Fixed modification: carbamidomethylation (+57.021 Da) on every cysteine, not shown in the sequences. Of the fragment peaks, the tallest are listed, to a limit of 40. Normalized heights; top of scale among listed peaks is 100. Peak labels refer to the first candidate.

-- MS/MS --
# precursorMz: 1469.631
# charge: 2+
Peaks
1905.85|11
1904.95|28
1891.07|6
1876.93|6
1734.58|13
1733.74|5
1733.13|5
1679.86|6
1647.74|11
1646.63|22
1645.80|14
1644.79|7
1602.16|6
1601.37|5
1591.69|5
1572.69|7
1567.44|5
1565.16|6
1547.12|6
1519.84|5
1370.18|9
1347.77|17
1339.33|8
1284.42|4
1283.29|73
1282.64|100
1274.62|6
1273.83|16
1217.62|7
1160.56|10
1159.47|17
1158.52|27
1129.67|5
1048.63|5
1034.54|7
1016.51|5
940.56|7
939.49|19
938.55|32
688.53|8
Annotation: 688.53 = y8 | 1048.63 = y12 | 1347.77 = y16 | 1519.84 = y18 +GD | 1679.86 = y19 +C | 1904.95 = y22 +PGA | 1282.64 = y29++ | 1339.33 = y30++ +L | 1034.54 = b10 | 1591.69 = b16 | 1891.07 = b20 | 1733.74 = y20-NH3 | 1016.51 = b10-H2O | 1273.83 = y29-H2O++ or y15-NH3 | 1905.85 = y22 isotope
Leading candidate: CTLPPGGSYTPGACGDGGGQSGTDGSGGSPVK
Conf.: 90%
Modifications: only the fixed ones
Elemental formula: C118H184N36O48S2
Calculated mass: 2937.2505 Da
Explained intensity: 41%
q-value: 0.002
Taxon: Chlamydomonas reinhardtii
Measured neutral mass: 2937.247 Da

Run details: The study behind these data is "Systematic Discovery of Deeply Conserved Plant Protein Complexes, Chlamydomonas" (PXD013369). Taxon: Chlamydomonas reinhardtii. Sample conditions: run type: fraction series; strain: UTEX 2337 (cell wall-less); material: whole cells; extract: nuclear extract (CelLytic PN kit); method: size exclusion fractionation (BioSep-SEC-s4000), Orbitrap Fusion; fraction: 27. The protein sample was treated with trypsin for digestion. The fragment scans are low resolution (about ±0.5 m/z).